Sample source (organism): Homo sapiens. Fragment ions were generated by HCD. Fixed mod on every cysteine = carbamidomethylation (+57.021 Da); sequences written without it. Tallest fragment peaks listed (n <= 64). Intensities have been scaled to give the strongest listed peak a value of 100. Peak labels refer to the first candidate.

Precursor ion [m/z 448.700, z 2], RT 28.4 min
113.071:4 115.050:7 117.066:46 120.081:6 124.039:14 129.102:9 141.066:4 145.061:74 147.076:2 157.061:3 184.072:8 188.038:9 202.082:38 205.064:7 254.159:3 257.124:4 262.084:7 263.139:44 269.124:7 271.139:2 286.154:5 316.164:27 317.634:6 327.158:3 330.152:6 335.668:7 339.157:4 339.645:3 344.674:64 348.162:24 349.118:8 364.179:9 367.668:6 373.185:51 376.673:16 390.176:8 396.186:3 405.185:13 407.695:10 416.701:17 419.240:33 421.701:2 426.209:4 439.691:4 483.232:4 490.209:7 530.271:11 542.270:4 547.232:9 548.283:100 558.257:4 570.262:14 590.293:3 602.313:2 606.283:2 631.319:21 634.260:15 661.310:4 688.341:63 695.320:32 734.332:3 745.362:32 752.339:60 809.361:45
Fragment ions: 263.139 -> y2 +PF, 419.240 -> y3 +R, 548.283 -> y4 +E, 695.320 -> y5 +M[Oxidation], 348.162 -> y5 2+, 752.339 -> y6 +G, 376.673 -> y6 2+, 809.361 -> y7 +G, 405.185 -> y7 2+, 145.061 -> b2 +SG, 202.082 -> b3 +G, 349.118 -> b4 +M[Oxidation], 634.260 -> b6 +ER, 317.634 -> b6 2+, 530.271 -> y4-H2O, 631.319 -> y5-CH4SO, 316.164 -> y5-CH4SO 2+, 339.157 -> y5-H2O 2+, 339.645 -> y5-NH3 2+, 688.341 -> y6-CH4SO, 734.332 -> y6-H2O, 344.674 -> y6-CH4SO 2+, 367.668 -> y6-H2O 2+, 745.362 -> y7-CH4SO, 373.185 -> y7-CH4SO 2+, 184.072 -> b3-H2O, 570.262 -> b6-CH4SO, 117.066 -> a2, 416.701 -> precursor-CH4SO 2+, 439.691 -> precursor-H2O 2+, 115.050 -> internal-GG, 205.064 -> internal-GM[Oxidation], 254.159 -> internal-RP, 262.084 -> internal-GGM[Oxidation], 490.209 -> internal-GM[Oxidation]ER, 120.081 -> imm(F)
Rank 1: SGGM[Oxidation]ERPF (99%)
Mods: oxidation on M4 | Elemental formula: C37H57N11O13S | Intensity explained: 86% | Cleavages seen: 6 of 7 | Protein match: Neutral alpha-glucosidase AB (GANAB, Q14697) | Location: 591-598 | Observed mass: 895.385 Da | Stretches of unproven order: P7-F8